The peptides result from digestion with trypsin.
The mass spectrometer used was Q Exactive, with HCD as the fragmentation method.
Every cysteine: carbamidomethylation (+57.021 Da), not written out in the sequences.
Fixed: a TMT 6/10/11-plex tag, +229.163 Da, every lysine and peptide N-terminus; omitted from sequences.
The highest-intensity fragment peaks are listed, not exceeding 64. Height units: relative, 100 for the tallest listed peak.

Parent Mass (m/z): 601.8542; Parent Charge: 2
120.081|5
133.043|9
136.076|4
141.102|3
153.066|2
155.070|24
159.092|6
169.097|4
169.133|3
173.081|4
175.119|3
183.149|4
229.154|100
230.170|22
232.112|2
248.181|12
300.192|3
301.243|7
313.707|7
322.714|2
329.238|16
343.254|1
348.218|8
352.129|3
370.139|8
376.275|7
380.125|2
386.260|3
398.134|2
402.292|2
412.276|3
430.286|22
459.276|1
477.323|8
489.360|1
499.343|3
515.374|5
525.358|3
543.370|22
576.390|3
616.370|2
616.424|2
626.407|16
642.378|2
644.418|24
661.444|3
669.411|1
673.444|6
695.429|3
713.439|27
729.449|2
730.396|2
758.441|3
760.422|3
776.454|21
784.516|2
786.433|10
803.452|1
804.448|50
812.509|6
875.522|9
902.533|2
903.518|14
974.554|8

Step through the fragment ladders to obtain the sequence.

Precursor neutral mass is 1201.694 Da (m/z 601.8542, charge state 2+).

For the b series, read from the N-terminus and start from a proton (1.007):
b1 329.238: +328.231 = V with the terminal +229.16
b2 430.286: +101.048 = T
b3 543.370: +113.084 = L/I
b4 644.418: +101.048 = T
b5 804.448: +160.030 = C(+57.02)
b6 903.518: +99.070 = V
b7 974.554: +71.036 = A
Last b -> MH+ - H2O (whole peptide): 210.14 = a gap that fits L/I + P (order open)

Reading, N- to C-terminus: VTLTCVA<gap 210.14> (unresolved stretches are given as masses). Read L as L or I.

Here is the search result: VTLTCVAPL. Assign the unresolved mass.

210.14 Da is PL, whose residues add up to 210.137.
The peptide's calculated mass is 1201.694 Da.

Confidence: near certain
Annotation: {"133.043": "immonium C(cam)", "141.102": "AP-CO internal", "169.097": "AP internal", "229.154": "y2", "230.170": "cleaved tag", "300.192": "y3", "301.243": "a1", "329.238": "b1", "402.292": "a2", "412.276": "b2-H2O", "430.286": "b2", "515.374": "a3", "525.358": "b3-H2O", "543.370": "b3", "616.424": "a4", "626.407": "b4-H2O", "644.418": "b4", "776.454": "a5", "786.433": "b5-H2O", "804.448": "b5", "875.522": "a6", "903.518": "b6", "974.554": "b7"}